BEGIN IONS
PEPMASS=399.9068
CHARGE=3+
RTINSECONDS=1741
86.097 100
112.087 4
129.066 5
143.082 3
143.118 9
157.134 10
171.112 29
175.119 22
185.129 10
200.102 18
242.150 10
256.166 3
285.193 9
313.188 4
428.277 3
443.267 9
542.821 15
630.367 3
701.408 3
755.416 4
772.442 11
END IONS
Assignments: 175.119 = y1 | 428.277 = y3 | 630.367 = y5 | 701.408 = y6 | 772.442 = y7 | 443.267 = y8++ | 542.821 = y11++ | 171.112 = b2 | 242.150 = b3 | 313.188 = b4 | 755.416 = y7-NH3 | 143.118 = a2 | 285.193 = a4 | 129.066 = GA internal | 143.082 = AA internal | 157.134 = AI-CO internal | 185.129 = AI internal | 200.102 = GAA internal | 256.166 = AAI internal | 86.097 = Imm-L/I | 112.087 = Imm-R-NH3
Candidate sequences:
- LGAAIAATTPRR - very high, 99%
Chemical formula: C51H92N18O15
Theoretical neutral mass: 1196.6990 Da
Precursor error: -0.3 ppm
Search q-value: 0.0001
Residues whose order the peaks leave open: P10-R11

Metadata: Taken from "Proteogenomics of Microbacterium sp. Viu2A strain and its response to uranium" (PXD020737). The material is from Microbacterium sp. Sample details: strain: Viu2A. For digestion, trypsin was used. Spectra were acquired on Q Exactive HF.